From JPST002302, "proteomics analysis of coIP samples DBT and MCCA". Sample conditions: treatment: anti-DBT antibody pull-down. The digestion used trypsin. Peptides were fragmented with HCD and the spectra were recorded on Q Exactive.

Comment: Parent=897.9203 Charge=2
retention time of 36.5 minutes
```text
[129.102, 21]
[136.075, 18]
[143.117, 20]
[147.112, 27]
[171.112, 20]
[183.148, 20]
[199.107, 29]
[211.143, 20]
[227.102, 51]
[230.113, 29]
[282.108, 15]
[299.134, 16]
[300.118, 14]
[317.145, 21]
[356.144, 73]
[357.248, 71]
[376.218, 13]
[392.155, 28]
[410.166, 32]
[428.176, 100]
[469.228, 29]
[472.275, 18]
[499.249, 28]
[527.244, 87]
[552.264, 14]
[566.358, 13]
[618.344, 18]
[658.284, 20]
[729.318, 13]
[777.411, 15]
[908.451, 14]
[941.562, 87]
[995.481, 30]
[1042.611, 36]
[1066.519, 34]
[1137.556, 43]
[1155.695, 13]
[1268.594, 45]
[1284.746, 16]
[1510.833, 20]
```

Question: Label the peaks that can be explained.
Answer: y1 +K at 147.112, y3 +PL at 357.248, y4 +D at 472.275, y7 +SAF at 777.411, y8 +M at 908.451, y9 +S at 995.481, y10 +A at 1066.519, y11 +A at 1137.556, y12 +M at 1268.594, b3 +[Gln->pyro-Glu]-QST at 300.118, b4 +Q at 428.176, b5 +V at 527.244, b6 +M at 658.284, b7 +A at 729.318, y1-H2O at 129.102, b3-H2O at 282.108, b4-H2O at 410.166, a5 at 499.249, internal PL-CO at 183.148, internal PL at 211.143, internal TQ at 230.113, internal STQ-H2O at 299.134, internal STQ at 317.145

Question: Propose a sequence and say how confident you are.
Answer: [Gln->pyro-Glu]-QSTQVMAASMSAFDPLK - 99%